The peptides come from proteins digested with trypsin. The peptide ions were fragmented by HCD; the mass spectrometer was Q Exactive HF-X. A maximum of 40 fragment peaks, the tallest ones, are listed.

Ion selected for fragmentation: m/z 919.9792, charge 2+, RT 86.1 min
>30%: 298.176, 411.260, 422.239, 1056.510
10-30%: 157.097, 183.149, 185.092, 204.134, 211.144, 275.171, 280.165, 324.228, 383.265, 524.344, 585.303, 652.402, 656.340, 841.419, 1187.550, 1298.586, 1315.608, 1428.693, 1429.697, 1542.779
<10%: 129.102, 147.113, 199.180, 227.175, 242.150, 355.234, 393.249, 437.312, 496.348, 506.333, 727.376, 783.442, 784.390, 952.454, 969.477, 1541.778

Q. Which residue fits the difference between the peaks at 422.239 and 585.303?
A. The distance between the peaks is 163.064, which fits the residue mass of tyrosine (Y), 163.063.

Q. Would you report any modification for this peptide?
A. The answer is no.

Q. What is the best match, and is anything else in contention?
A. SPIILQMSQGGAAYFAGK (confident, 99%)

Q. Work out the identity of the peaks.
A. 129.102 [y1-H2O], 147.113 [y1], 157.097 [a2], 183.149 [internal-PI-CO], 185.092 [b2], 199.180 [internal-II-CO], 204.134 [y2], 211.144 [internal-PI], 227.175 [internal-II], 242.150 [internal-LQ], 275.171 [y3], 280.165 [b3-H2O], 298.176 [b3], 324.228 [internal-PII], 355.234 [internal-ILQ], 383.265 [a4], 393.249 [b4-H2O], 411.260 [b4], 422.239 [y4], 437.312 [internal-PIIL], 496.348 [a5], 506.333 [b5-H2O], 524.344 [b5], 585.303 [y5], 652.402 [b6], 656.340 [y6], 727.376 [y7], 783.442 [b7], 784.390 [y8], 841.419 [y9], 952.454 [y10-NH3], 969.477 [y10], 1056.510 [y11], 1187.550 [y12], 1298.586 [y13-NH3], 1315.608 [y13], 1428.693 [y14], 1429.697 [y14 isotope], 1541.778 [y15], 1542.779 [y15 isotope]

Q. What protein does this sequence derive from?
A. Fructose-bisphosphate aldolase (A0A0F7SJ72), residues 56 to 73 (not unique: other genes encoding it, 2).